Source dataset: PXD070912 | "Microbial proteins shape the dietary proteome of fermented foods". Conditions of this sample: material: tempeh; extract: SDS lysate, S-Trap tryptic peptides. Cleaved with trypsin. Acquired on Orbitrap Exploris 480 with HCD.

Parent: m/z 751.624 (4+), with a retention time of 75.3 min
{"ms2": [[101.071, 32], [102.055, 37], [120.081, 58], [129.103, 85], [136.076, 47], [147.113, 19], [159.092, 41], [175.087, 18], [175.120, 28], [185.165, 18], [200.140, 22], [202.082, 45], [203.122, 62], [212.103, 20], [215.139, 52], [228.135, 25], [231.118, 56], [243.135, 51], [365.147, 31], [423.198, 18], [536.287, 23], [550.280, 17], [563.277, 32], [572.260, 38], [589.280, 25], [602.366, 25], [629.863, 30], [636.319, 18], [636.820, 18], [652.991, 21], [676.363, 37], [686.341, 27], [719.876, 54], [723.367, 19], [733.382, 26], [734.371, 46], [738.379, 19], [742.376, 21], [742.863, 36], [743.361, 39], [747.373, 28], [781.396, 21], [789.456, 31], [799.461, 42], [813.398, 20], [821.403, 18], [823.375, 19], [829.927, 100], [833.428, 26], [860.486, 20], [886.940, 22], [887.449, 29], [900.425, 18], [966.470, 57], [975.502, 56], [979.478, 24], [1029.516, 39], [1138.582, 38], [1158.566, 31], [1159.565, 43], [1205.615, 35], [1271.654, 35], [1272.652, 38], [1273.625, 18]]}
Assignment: IESEGGLIETW(ox)NPNNKPFQC(cam)AGVALSR
Confidence in the match: 40%
Other candidates: n/a
Fragment assignments:
* 175.120 = y1
* 602.366 = y6
* 833.428 = y8
* 1205.615 = y11
* 781.396 = y14^2
* 829.927 = y15^2
* 886.940 = y16^2
* 1159.565 = y20^2
* 243.135 = b2
* 686.341 = b7
* 1029.516 = b10
* 979.478 = y17-NH3^2
* 215.139 = a2
* 747.373 = parent-NH3^4
* 228.135 = int(GGL)
* 101.071 = Imm-Q
* 102.055 = Imm-E
* 120.081 = Imm-F
* 159.092 = Imm-W
* 887.449 = y16^2 isotope